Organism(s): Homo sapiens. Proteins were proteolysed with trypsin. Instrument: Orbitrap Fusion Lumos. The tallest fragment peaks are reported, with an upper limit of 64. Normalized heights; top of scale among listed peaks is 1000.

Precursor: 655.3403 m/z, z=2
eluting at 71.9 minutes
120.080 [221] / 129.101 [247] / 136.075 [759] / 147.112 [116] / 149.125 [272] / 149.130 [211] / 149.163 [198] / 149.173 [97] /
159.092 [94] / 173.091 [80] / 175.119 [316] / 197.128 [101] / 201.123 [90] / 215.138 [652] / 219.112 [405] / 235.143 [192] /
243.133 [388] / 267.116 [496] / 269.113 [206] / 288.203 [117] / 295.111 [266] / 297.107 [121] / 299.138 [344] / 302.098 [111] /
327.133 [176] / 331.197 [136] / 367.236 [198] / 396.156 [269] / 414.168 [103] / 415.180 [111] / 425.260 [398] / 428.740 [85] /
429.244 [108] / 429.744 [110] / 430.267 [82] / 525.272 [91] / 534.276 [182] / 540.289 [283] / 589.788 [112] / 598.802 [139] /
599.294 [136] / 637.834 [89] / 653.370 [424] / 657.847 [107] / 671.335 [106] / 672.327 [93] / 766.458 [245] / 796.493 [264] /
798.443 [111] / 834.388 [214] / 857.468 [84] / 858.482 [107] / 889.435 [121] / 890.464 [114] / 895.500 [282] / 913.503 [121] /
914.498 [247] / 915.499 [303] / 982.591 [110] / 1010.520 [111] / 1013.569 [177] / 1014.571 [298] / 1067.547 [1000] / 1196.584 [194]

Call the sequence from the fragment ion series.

Precursor at m/z 655.3403 and 2+, hence neutral mass 1308.666 Da.

With water plus a proton (19.018) as the starting point, the y ladder from the C-terminus reads:
y1 175.119: +156.101 = R
y2 288.203: +113.084 = L/I
y3 425.260: +137.057 = H
y4 540.289: +115.029 = D
y5 653.370: +113.081 = L/I
y6 766.458: +113.088 = L/I
y7 895.500: +129.042 = E
y8 1010.520: +115.020 = D
y9 1067.547: +57.027 = G
y10 1196.584: +129.037 = E
MH+ minus the last y ion: 113.09 = L/I

b series, read from the N-terminus, starting from a proton (1.007):
b2 243.133: +242.126 = maybe E + L/I, or K + N; order not shown
b4 415.180: +172.047 = maybe D + G; order not shown

LEGDELLDHLR is the matched peptide, and its calculated mass is 1308.667 Da. The steps do not tell L from I, so the letters chosen there are not shown by the ladders.

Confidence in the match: 0.99
Identified fragments: 175.12 is y1 | 288.20 is y2 | 425.26 is y3 | 540.29 is y4 | 653.37 is y5 | 766.46 is y6 | 895.50 is y7 | 1010.52 is y8 | 1067.55 is y9 | 534.28 is y9++ | 1196.58 is y10 | 598.80 is y10++ | 243.13 is b2 | 415.18 is b4 | 525.27 is y9-H2O++ | 589.79 is y10-H2O++ | 215.14 is a2 | 302.10 is internal EGD